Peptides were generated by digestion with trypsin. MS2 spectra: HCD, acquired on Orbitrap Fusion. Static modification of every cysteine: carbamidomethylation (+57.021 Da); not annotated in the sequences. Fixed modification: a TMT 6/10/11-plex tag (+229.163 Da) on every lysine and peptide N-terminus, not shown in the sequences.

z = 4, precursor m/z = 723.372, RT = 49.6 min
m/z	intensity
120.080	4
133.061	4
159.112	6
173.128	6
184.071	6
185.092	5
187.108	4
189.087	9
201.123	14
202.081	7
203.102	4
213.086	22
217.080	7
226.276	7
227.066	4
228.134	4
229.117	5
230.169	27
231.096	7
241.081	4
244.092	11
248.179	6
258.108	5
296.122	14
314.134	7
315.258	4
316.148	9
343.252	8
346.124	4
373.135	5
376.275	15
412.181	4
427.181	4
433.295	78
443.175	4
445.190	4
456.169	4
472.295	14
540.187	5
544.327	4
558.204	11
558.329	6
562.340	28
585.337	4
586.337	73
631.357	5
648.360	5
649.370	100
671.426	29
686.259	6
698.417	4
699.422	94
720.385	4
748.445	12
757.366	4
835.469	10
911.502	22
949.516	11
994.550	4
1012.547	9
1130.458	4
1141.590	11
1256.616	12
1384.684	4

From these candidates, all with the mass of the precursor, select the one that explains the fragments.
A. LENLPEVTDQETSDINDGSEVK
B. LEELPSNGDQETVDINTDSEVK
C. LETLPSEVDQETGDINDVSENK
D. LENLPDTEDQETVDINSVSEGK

The peptide is LENLPDTEDQETVDINSVSEGK (D).

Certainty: firm
What each peak is: 649.370 (y4) | 699.422 (b4) | 433.295 (y2) | 586.337 (b3) | 671.426 (a4) | 562.340 (y3) | 230.169 (cleaved tag) | 213.086 (internal-PD) | 911.502 (b6) | 376.275 (y1) | 472.295 (b2) | 201.123 (internal-TV) | 296.122 (internal-PDT-H2O) | 748.445 (y5) | 1256.616 (b9) | 1141.590 (b8) | 558.204 (internal-PDTED) | 949.516 (y7) | 244.092 (internal-EN) | 835.469 (y6) | 189.087 (internal-DT-CO) | 1012.547 (b7) | 316.148 (internal-TVD) | 343.252 (b1) | 217.080 (internal-DT) | 314.134 (internal-PDT) | 202.081 (internal-NS) | 231.096 (internal-TE) | 173.128 (internal-TV-CO) | 184.071 (internal-NS-H2O) | 686.259 (internal-PDTEDQ) | 159.112 (internal-SV-CO) | 373.135 (internal-EDQ) | 229.117 (internal-DI) | 258.108 (internal-QE) | 631.357 (y4-H2O) | 185.092 (internal-PD-CO) | 346.124 (internal-DTE) | 544.327 (y3-H2O) | 187.108 (internal-SV) | 228.134 (internal-NL) | 203.102 (internal-TE-CO) | 315.258 (a1) | 1384.684 (b10) | 443.175 (internal-PDTE) | 445.190 (internal-ETVD)